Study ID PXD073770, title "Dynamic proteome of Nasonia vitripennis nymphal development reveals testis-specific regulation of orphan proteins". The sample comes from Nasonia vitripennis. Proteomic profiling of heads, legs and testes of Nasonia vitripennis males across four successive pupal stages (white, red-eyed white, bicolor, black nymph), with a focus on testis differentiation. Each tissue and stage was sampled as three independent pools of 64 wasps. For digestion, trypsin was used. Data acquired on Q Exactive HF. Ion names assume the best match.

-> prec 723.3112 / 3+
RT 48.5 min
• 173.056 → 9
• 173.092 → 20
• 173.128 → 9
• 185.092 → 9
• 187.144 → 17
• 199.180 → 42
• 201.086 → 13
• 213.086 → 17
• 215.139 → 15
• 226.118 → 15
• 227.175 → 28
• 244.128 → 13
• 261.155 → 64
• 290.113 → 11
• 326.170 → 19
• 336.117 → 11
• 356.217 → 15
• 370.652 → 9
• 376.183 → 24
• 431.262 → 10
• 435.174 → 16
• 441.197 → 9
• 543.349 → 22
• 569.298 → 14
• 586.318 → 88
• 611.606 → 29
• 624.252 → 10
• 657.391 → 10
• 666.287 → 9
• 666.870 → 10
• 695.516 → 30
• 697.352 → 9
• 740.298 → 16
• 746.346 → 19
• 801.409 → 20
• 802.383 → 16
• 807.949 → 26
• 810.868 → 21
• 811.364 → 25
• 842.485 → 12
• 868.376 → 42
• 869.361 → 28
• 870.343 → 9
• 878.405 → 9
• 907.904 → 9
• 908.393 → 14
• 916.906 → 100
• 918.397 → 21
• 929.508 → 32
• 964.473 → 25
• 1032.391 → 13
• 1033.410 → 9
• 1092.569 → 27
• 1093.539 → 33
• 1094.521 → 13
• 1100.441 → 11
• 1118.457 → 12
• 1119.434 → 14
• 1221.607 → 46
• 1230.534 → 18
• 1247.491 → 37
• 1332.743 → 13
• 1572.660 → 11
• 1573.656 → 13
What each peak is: 173.056 b2; 244.128 y2-NH3; 261.155 y2; 326.170 int. PLD; 336.117 b3; 376.183 y3; 586.318 y5; 611.606 y16+++; 697.352 y6-NH3; 746.346 y13++; 801.409 y7; 810.868 y14++; 811.364 y14++ iso1; 868.376 y15++; 907.904 y16-H2O++; 908.393 y16-NH3++; 916.906 y16++; 964.473 y8
Assignment: GDYPDEGGFHEYSQPLDNK
Est. probability: 99%
Modifications: none
Elemental formula: C95H130N24O35
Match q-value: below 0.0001
Order not fixed by the main ion series: G1-D2, G7-E11, S13-Q14, P15-L16, N18-K19